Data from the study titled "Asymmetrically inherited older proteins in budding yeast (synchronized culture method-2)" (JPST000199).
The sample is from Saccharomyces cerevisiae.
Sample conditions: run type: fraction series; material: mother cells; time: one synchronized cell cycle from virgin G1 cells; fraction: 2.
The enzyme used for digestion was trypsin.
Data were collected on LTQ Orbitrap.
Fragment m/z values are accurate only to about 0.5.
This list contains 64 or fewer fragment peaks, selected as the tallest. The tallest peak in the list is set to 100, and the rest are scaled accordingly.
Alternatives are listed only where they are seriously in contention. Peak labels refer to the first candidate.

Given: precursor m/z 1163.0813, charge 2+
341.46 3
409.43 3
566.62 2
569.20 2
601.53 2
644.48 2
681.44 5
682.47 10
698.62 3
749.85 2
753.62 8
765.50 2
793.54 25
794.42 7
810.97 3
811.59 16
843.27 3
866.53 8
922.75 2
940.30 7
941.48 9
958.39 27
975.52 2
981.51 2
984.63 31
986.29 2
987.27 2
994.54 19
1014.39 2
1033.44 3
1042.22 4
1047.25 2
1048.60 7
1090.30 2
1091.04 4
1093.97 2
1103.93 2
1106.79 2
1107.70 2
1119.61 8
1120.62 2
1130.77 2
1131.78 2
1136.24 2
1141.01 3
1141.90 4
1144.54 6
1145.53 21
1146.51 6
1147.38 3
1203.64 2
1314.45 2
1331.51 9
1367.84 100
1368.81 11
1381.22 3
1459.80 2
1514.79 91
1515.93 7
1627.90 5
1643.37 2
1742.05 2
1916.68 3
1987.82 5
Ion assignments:
409.43 → y3 +AYR
682.47 → y5 +C(cam)L
753.62 → y6 +A
866.53 → y7 +L
994.54 → y8 +Q
1107.70 → y9 +I
1367.84 → y11 +PY
1514.79 → y12 +F
1627.90 → y13 +I
1742.05 → y14 +N
984.63 → y16(2+) +PE
1042.22 → y17(2+) +D
811.59 → b7
958.39 → b8 +F
1331.51 → b11 +PYI
1459.80 → b12 +Q
1987.82 → b17
975.52 → y16-18(2+)
681.44 → b6-17
793.54 → b7-18
940.30 → b8-18
941.48 → b8-17
1368.81 → y11+i
1515.93 → y12+i
What it could be:
1. ELDPENIFPYIQLAC(cam)LAYR: 99%
Mods: carbamidomethylation on C15 | Elemental formula: C107H161N25O31S | Calculated monoisotopic mass: 2324.1511 Da | Mass error: -1.3 ppm | Matched intensity: 75% | Bond coverage: 13 of 18 | From protein: Mitochondrial import receptor subunit TOM70 (TOM70, P07213) | Taxon: Saccharomyces cerevisiae | Neutral mass: 2324.148 Da | Residues whose order the peaks leave open: E1-L2, P4-E5, P9-Y10, C15-L16, Y18-R19